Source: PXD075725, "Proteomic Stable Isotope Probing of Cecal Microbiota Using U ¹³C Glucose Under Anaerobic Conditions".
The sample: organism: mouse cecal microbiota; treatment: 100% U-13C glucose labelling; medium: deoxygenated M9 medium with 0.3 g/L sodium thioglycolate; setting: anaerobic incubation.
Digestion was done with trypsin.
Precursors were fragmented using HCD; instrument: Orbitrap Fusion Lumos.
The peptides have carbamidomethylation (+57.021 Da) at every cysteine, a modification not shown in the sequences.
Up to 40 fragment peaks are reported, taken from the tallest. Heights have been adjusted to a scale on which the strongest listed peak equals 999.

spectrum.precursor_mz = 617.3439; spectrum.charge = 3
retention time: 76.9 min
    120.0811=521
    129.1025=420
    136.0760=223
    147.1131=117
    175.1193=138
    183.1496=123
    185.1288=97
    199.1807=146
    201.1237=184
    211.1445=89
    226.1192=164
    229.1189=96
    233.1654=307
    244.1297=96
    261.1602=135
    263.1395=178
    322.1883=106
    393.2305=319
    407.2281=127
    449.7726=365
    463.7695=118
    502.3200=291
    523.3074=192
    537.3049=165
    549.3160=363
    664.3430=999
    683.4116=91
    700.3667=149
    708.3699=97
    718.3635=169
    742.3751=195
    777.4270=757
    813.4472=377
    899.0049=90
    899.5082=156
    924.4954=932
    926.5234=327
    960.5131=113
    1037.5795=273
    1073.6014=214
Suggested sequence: DKGGKDVLLFIDNIFR 98%
Formula: C85H136N22O24
Intensity explained: 62%
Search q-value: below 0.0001
Measured neutral mass: 1849.010 Da
Order not fixed by the main ion series: D1-K2, G3-V7, N13-I14
Fragment assignments: F immonium = 120.0811 | y1 = 175.1193 | ID-CO internal = 201.1237 | b2-H2O = 226.1192 | ID internal = 229.1189 | LF-CO internal = 233.1654 | b2 = 244.1297 | LF internal = 261.1602 | y2 = 322.1883 | b8++ = 407.2281 | b9++ = 463.7695 | b10++ = 537.3049 | y4 = 549.3160 | y5 = 664.3430 | b7 = 700.3667 | y6 = 777.4270 | b8 = 813.4472 | y7 = 924.4954 | y8 = 1037.5795 | b10 = 1073.6014